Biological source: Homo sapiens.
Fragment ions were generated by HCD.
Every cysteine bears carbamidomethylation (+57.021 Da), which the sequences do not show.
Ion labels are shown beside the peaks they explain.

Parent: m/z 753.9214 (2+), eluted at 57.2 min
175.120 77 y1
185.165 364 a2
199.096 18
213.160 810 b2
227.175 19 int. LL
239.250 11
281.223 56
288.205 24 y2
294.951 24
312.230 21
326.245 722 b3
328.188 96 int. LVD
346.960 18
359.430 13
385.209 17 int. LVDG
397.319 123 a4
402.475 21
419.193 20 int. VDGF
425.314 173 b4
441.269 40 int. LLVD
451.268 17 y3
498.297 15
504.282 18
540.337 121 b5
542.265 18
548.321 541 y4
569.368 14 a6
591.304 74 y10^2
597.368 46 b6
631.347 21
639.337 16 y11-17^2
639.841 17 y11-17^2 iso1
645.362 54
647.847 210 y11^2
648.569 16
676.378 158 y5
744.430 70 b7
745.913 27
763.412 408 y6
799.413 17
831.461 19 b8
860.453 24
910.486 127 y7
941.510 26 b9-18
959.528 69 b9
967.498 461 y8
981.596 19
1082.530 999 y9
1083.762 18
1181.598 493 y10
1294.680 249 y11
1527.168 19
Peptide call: VLLVDGFSQPYLR
Conf.: almost certain
Could also be: n/a
Modifications: none | Calculated mass: 1505.8242 Da | Mass error: +2.7 ppm | Protein match: Protocadherin beta-7 (PCDHB7, Q9Y5E2) | Residues: 660-672